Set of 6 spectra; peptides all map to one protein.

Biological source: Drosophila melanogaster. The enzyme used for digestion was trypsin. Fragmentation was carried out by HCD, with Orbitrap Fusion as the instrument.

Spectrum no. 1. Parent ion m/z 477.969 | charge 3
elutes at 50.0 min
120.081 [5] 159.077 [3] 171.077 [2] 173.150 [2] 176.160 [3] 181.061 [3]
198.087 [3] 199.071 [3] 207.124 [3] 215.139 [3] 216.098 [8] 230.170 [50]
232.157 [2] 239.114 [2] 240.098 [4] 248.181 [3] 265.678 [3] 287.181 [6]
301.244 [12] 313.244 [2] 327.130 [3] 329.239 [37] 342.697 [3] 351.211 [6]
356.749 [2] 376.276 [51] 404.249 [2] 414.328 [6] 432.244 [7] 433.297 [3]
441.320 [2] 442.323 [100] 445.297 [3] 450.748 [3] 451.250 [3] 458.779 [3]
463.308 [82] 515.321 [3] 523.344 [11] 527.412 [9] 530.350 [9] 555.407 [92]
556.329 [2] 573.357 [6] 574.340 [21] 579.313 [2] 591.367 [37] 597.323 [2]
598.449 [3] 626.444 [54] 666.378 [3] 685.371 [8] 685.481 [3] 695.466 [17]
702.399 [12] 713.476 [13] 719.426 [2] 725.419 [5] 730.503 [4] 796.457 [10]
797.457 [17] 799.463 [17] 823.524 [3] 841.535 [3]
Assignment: [+229.1629]-VLIASQQSK[+229.1629] (near certain, 99%)
Identified fragments:
y(1) +K[+229.1629]: 376.276
y(2) +S: 463.308
y(2)++: 232.157
y(3) +Q: 591.367
y(4) +Q: 719.426
b(1) +[+229.1629]-V: 329.239
b(2) +L: 442.323
b(3) +I: 555.407
b(4) +A: 626.444
b(5) +S: 713.476
b(6) +Q: 841.535
y(2)-H2O: 445.297
y(3)-H2O: 573.357
y(3)-NH3: 574.340
y(3)-H2O++: 287.181
y(4)-NH3: 702.399
y(4)-H2O++: 351.211
b(5)-H2O: 695.466
b(6)-H2O: 823.524
a(1): 301.244
a(2): 414.328
a(3): 527.412
a(4): 598.449
a(5): 685.481
internal-AS: 159.077
internal-SQ-H2O: 198.087
internal-SQ: 216.098
whole tag: 230.170

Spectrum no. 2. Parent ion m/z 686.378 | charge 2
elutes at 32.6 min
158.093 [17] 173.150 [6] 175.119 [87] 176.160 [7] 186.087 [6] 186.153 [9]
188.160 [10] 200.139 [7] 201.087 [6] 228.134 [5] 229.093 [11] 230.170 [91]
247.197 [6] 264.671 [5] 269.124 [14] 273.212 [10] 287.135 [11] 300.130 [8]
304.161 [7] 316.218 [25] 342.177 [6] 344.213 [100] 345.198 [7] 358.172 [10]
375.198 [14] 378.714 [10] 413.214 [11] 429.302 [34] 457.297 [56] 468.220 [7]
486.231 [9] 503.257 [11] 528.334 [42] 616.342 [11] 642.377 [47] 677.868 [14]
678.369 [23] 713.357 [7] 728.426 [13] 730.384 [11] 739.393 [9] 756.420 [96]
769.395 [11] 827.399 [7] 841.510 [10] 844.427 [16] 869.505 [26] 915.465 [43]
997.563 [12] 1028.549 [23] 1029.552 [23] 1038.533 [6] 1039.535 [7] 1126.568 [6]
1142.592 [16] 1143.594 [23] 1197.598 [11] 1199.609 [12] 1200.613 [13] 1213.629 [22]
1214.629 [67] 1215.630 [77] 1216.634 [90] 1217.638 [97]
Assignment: [+229.1629]-NIANNIQAER (near certain, 99%)
Identified fragments:
y(1) +R: 175.119
y(2) +E: 304.161
y(3) +A: 375.198
y(4) +Q: 503.257
y(5) +I: 616.342
y(6) +N: 730.384
y(7) +N: 844.427
y(8) +A: 915.465
y(9) +I: 1028.549
b(1) +[+229.1629]-N: 344.213
b(2) +I: 457.297
b(3) +A: 528.334
b(4) +N: 642.377
b(5) +N: 756.420
b(6) +I: 869.505
b(7) +Q: 997.563
y(1)-NH3: 158.093
y(2)-NH3: 287.135
y(3)-NH3: 358.172
y(4)-NH3: 486.231
y(6)-NH3: 713.357
y(7)-NH3: 827.399
b(5)-NH3: 739.393
a(1): 316.218
a(2): 429.302
a(5): 728.426
a(6): 841.510
parent-NH3++: 677.868
internal-AN: 186.087
internal-NI-CO: 200.139
internal-AE: 201.087
internal-NI: 228.134
internal-NN: 229.093
internal-ANN: 300.130
internal-NNI: 342.177
internal-IANN: 413.214
whole tag: 230.170
y(9) 13C: 1029.552

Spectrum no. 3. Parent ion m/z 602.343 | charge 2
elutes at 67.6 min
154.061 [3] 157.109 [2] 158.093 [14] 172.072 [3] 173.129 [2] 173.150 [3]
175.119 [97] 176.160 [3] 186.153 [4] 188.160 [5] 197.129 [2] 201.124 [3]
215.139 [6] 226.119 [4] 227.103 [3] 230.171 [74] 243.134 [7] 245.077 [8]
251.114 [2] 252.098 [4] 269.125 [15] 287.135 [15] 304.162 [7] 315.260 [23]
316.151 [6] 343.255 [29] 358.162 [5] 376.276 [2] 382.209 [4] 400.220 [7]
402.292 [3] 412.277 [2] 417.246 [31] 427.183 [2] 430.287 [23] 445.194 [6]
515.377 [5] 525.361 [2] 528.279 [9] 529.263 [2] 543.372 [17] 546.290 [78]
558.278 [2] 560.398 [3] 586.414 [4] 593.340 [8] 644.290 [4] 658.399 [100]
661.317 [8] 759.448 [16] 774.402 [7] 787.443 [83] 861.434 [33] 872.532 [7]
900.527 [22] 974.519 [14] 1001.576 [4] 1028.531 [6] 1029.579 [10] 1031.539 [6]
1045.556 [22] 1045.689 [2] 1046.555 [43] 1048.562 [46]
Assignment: [+229.1629]-LSLDELER (near certain, 99%)
Identified fragments:
y(1) +R: 175.119
y(2) +E: 304.162
y(3) +L: 417.246
y(4) +E: 546.290
y(5) +D: 661.317
y(6) +L: 774.402
y(7) +S: 861.434
b(1) +[+229.1629]-L: 343.255
b(2) +S: 430.287
b(3) +L: 543.372
b(4) +D: 658.399
b(5) +E: 787.443
b(6) +L: 900.527
y(1)-H2O: 157.109
y(1)-NH3: 158.093
y(2)-NH3: 287.135
y(3)-NH3: 400.220
y(4)-H2O: 528.279
y(4)-NH3: 529.263
y(5)-NH3: 644.290
b(2)-H2O: 412.277
b(3)-H2O: 525.361
a(1): 315.260
a(2): 402.292
a(3): 515.377
a(5): 759.448
a(6): 872.532
parent-H2O++: 593.340
internal-SL-CO: 173.129
internal-SL: 201.124
internal-EL-CO: 215.139
internal-EL: 243.134
internal-DE: 245.077
internal-SLD: 316.151
internal-LDE: 358.162
internal-SLDE: 445.194
whole tag: 230.171

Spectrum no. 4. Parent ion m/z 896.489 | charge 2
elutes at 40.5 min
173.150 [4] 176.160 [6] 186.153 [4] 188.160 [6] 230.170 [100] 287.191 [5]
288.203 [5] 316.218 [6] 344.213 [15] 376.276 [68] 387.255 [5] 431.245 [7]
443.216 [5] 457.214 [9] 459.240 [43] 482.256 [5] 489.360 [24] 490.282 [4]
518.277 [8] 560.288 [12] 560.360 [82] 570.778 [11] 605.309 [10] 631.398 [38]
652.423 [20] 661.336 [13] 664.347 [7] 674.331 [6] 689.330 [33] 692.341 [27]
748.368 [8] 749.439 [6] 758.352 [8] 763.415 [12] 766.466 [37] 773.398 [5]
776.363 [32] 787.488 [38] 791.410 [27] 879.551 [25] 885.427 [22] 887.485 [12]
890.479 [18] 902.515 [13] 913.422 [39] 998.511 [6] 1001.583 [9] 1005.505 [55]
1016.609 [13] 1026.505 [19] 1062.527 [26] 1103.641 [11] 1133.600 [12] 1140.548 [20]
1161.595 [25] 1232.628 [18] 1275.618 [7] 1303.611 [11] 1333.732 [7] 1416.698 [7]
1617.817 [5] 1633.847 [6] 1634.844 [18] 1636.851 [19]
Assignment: [+229.1629]-NDTESHLNYLK[+229.1629] (near certain, 99%)
Identified fragments:
y(1) +K[+229.1629]: 376.276
y(2) +L: 489.360
y(3) +Y: 652.423
y(4) +N: 766.466
y(5) +L: 879.551
y(6) +H: 1016.609
y(7) +S: 1103.641
y(9) +TE: 1333.732
b(1) +[+229.1629]-N: 344.213
b(2) +D: 459.240
b(3) +T: 560.288
b(4) +E: 689.330
b(5) +S: 776.363
b(6) +H: 913.422
b(6)++: 457.214
b(7) +L: 1026.505
b(8) +N: 1140.548
b(8)++: 570.778
b(9) +Y: 1303.611
b(10) +L: 1416.698
y(4)-NH3: 749.439
b(5)-H2O: 758.352
a(1): 316.218
a(2): 431.245
a(4): 661.336
a(5): 748.368
a(6): 885.427
a(7): 998.511
a(9): 1275.618
parent-H2O++: 887.485
whole tag: 230.170

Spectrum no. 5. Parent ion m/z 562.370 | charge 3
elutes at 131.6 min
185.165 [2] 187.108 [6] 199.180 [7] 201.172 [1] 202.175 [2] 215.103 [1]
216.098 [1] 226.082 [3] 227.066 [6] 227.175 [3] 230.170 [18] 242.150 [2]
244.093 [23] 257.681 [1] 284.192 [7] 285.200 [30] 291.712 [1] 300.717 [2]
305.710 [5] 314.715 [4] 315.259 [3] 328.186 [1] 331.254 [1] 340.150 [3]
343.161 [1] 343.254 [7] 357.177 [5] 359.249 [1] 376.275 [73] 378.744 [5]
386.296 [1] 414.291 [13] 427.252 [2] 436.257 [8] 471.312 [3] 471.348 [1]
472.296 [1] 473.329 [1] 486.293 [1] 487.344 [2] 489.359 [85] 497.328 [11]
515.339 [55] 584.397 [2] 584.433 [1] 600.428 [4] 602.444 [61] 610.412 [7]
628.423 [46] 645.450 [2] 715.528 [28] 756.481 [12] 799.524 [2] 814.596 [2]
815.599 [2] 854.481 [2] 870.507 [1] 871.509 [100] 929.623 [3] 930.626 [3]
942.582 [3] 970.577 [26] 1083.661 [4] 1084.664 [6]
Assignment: [+229.1629]-LATIQDVILLK[+229.1629] (near certain, 99%)
Identified fragments:
y(1) +K[+229.1629]: 376.275
y(2) +L: 489.359
y(3) +L: 602.444
y(4) +I: 715.528
y(5) +V: 814.596
y(6) +D: 929.623
b(1) +[+229.1629]-L: 343.254
b(2) +A: 414.291
b(3) +T: 515.339
b(4) +I: 628.423
b(5) +Q: 756.481
b(6) +D: 871.509
b(7) +V: 970.577
b(8) +I: 1083.661
y(1)-NH3: 359.249
y(2)-H2O: 471.348
y(3)-H2O: 584.433
b(3)-H2O: 497.328
b(4)-H2O: 610.412
b(6)-NH3: 854.481
a(1): 315.259
a(2): 386.296
a(3): 487.344
a(4): 600.428
a(7): 942.582
internal-DV-CO: 187.108
internal-IL-CO: 199.180
internal-DV: 215.103
internal-QD-CO: 216.098
internal-IL: 227.175
internal-IQ: 242.150
internal-QD: 244.093
internal-DVI: 328.186
internal-QDV: 343.161
internal-IQD: 357.177
whole tag: 230.170
y(6) 13C: 930.626

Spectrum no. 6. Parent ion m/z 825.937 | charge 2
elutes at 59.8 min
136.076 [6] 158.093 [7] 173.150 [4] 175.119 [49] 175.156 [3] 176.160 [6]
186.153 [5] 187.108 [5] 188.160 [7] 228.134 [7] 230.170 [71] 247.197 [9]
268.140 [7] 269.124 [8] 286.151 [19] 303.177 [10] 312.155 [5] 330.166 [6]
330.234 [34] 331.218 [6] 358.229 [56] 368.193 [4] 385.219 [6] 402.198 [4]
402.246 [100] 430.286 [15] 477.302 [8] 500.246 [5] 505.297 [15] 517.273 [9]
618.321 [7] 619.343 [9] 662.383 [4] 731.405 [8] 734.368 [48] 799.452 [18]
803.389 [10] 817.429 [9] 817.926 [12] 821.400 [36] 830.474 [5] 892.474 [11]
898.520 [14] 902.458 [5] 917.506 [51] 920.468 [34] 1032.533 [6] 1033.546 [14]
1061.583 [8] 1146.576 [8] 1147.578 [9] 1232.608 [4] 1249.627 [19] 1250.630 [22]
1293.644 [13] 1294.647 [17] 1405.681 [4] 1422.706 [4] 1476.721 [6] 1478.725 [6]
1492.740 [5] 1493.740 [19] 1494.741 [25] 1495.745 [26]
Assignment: [+229.1629]-QFNDSVLTDVQR (near certain, 99%)
Identified fragments:
y(1) +R: 175.119
y(2) +Q: 303.177
y(3) +V: 402.246
y(4) +D: 517.273
y(5) +T: 618.321
y(6) +L: 731.405
y(7) +V: 830.474
y(8) +S: 917.506
y(9) +D: 1032.533
y(10) +N: 1146.576
y(11) +F: 1293.644
b(1) +[+229.1629]-Q: 358.229
b(2) +F: 505.297
b(3) +N: 619.343
b(4) +D: 734.368
b(5) +S: 821.400
b(6) +V: 920.468
b(7) +L: 1033.546
b(9) +TD: 1249.627
y(1)-NH3: 158.093
y(2)-NH3: 286.151
y(3)-NH3: 385.219
y(4)-NH3: 500.246
b(5)-H2O: 803.389
b(6)-H2O: 902.458
b(9)-NH3: 1232.608
a(1): 330.234
a(2): 477.302
a(6): 892.474
parent-NH3++: 817.429
internal-SV: 187.108
internal-VQ: 228.134
internal-LTD-H2O: 312.155
internal-LTD: 330.166
whole tag: 230.170
parent-NH3++ 13C: 817.926
y(10) 13C: 1147.578
b(9) 13C: 1250.630
y(11) 13C: 1294.647

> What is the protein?
Muscle-specific protein 300 kDa (Msp300, M9MRD1).